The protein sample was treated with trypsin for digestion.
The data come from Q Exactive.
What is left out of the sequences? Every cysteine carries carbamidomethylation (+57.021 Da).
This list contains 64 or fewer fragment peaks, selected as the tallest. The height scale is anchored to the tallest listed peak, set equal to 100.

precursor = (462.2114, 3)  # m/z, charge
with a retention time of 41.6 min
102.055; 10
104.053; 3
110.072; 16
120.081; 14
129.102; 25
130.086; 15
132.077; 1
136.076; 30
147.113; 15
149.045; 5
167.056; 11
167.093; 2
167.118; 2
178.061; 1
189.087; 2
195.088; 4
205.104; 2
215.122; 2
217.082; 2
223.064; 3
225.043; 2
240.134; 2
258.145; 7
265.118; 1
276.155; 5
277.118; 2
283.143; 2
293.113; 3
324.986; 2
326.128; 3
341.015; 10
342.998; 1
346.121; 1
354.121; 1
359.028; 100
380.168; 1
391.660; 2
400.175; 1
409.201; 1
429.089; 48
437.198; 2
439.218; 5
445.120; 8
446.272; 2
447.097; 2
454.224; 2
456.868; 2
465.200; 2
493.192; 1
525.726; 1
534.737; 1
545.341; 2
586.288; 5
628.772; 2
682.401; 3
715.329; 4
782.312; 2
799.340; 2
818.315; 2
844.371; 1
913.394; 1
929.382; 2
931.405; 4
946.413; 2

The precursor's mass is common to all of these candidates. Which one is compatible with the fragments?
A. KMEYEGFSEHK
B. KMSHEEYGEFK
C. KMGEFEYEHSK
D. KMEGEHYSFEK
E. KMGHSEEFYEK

E, which is KMGHSEEFYEK. Matched b and y fragment ions: 2 for A, 2 for B, 3 for C, 3 for D and 13 for E.

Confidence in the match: 0.99
Identified fragments: {"147.113": "y(1)", "276.155": "y(2)", "439.218": "y(3)", "586.288": "y(4)", "715.329": "y(5)", "844.371": "y(6)", "931.405": "y(7)", "534.737": "y(8)²⁺", "628.772": "y(10)²⁺", "454.224": "b(4)", "799.340": "b(7)", "400.175": "b(7)²⁺", "946.413": "b(8)", "129.102": "y(1)-H2O", "130.086": "y(1)-NH3", "258.145": "y(2)-H2O", "913.394": "y(7)-H2O", "525.726": "y(8)-H2O²⁺", "437.198": "b(4)-NH3", "782.312": "b(7)-NH3", "391.660": "b(7)-NH3²⁺", "929.382": "b(8)-NH3", "465.200": "b(8)-NH3²⁺", "326.128": "internal MGH", "493.192": "internal SEEF", "102.055": "immonium E", "104.053": "immonium M", "110.072": "immonium H", "120.081": "immonium F", "136.076": "immonium Y"}